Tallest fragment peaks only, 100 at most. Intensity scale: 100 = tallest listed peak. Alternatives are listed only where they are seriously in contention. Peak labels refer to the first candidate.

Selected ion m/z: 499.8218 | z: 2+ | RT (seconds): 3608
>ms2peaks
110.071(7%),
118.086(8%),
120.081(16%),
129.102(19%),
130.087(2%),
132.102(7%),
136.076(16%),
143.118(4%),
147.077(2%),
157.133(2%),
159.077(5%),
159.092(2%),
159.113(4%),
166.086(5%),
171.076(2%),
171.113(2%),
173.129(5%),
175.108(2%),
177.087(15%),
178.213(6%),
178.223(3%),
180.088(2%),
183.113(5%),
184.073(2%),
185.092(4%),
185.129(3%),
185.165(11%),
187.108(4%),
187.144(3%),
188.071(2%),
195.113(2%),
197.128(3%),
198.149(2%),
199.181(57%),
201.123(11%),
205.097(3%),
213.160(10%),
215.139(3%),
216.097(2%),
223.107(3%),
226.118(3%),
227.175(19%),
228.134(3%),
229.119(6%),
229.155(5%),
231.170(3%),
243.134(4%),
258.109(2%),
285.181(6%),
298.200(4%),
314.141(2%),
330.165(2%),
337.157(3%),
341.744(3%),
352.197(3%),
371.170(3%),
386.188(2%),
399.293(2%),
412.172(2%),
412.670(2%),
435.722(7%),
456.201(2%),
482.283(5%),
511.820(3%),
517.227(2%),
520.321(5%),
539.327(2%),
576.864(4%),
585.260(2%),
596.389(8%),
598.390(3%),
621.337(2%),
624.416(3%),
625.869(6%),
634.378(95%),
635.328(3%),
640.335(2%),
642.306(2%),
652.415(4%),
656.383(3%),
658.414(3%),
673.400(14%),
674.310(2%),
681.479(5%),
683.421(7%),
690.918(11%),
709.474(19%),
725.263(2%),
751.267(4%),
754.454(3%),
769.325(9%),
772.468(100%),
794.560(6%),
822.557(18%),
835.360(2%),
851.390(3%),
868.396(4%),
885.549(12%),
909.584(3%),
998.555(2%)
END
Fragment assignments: y2-H2O = 159.077 | y2 = 177.087 | a2 = 199.181 | b2 = 227.175 | b6 = 596.389 | y7 = 673.400 | a7 = 681.479 | b7 = 709.474 | y8-H2O = 754.454 | y8 = 772.468 | a8 = 794.560 | b8 = 822.557 | y9 = 885.549 | b9 = 909.584
Proposed peptides:
1. IIVGRGIISA (prob. 0.99)
Modifications: none
Elemental formula: C45H83N13O12
Monoisotopic mass: 997.6284 Da
Share of listed intensity explained: 38%
Backbone bonds with an ion: 7 of 9
Taxon: Homo sapiens
Residues the ladder does not order: G4-G6

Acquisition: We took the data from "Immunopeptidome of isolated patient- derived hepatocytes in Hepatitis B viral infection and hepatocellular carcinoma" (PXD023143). The sample was sourced from Homo sapiens. The sample: extract: HLA-I bound peptides (immunoprecipitation). The peptides went into the measurement without being digested by a protease. Fragmentation was carried out by HCD, with Orbitrap Fusion Lumos as the instrument.